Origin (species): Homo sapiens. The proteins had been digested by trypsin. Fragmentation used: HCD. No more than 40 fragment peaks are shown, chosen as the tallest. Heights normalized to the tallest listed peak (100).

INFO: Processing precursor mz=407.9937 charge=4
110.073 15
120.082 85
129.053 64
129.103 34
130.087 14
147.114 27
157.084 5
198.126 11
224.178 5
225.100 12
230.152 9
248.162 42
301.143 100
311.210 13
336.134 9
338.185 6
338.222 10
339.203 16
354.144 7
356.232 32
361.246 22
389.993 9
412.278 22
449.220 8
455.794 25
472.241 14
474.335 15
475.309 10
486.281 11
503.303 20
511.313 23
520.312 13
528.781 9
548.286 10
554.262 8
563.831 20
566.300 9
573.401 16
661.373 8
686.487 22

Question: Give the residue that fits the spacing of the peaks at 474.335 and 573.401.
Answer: The gap equals 99.066 and corresponds to valine (V), which has a residue mass of 99.068.

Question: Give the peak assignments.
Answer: [(147.114, "y1"), (248.162, "y2"), (361.246, "y3"), (474.335, "y4"), (573.401, "y5"), (686.487, "y6"), (412.278, "y7++"), (455.794, "y8++"), (520.312, "y9++"), (563.831, "y10++"), (356.232, "b3"), (503.303, "b4"), (472.241, "b8++"), (528.781, "b9++"), (129.103, "y1-H2O"), (130.087, "y1-NH3"), (230.152, "y2-H2O"), (511.313, "y9-H2O++"), (224.178, "b2-H2O"), (338.222, "b3-H2O"), (339.203, "b3-NH3"), (475.309, "a4"), (225.100, "SH internal"), (336.134, "ESH-H2O internal"), (338.185, "SHL internal"), (354.144, "ESH internal"), (110.073, "H immonium"), (120.082, "F immonium")]

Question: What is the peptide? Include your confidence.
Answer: KLNFSESHLVIITK (confidence 99%)